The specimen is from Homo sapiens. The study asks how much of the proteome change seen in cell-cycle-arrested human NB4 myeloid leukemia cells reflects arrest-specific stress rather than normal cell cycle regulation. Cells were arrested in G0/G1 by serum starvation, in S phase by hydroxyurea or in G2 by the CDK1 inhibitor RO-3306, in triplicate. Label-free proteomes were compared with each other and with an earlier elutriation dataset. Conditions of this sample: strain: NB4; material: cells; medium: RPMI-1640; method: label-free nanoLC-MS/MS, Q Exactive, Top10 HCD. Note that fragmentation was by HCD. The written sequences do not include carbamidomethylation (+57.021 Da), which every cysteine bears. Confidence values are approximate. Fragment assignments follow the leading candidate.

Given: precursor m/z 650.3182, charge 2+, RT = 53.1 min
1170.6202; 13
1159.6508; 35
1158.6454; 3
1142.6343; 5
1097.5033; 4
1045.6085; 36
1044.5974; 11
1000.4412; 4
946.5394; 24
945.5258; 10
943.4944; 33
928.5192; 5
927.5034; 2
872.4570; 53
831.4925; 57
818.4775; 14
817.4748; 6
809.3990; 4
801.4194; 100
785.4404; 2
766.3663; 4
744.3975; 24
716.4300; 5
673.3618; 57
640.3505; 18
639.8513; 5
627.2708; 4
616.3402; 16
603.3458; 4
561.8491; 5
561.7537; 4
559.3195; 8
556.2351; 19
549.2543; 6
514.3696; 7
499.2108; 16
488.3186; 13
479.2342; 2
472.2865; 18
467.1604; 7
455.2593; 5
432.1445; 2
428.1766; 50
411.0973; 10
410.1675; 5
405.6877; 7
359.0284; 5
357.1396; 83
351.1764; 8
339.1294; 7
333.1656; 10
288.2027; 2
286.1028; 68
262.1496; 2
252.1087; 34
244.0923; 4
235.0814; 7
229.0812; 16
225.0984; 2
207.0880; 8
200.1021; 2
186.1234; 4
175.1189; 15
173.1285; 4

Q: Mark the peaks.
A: 175.1189 -> y1 +R, 288.2027 -> y2 +L, 472.2865 -> y4 +PS, 559.3195 -> y5 +S, 616.3402 -> y6 +G, 673.3618 -> y7 +G, 744.3975 -> y8 +A, 801.4194 -> y9 +G, 872.4570 -> y10 +A, 943.4944 -> y11 +A, 229.0812 -> b2 +(+42.01)-AD, 286.1028 -> b3 +G, 357.1396 -> b4 +A, 428.1766 -> b5 +A, 499.2108 -> b6 +A, 556.2351 -> b7 +G, 627.2708 -> b8 +A, 455.2593 -> y4-NH3, 339.1294 -> b4-H2O, 410.1675 -> b5-H2O, 200.1021 -> int. GAA, 244.0923 -> int. DGA

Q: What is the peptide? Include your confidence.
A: (+42.01)-ADGAAAGAGGSPSLR (confident)

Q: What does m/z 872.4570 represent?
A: The peak at m/z 872.4570 is assigned to y10, which represents the last 10 residues (AGAGGSPSLR), charge 1+.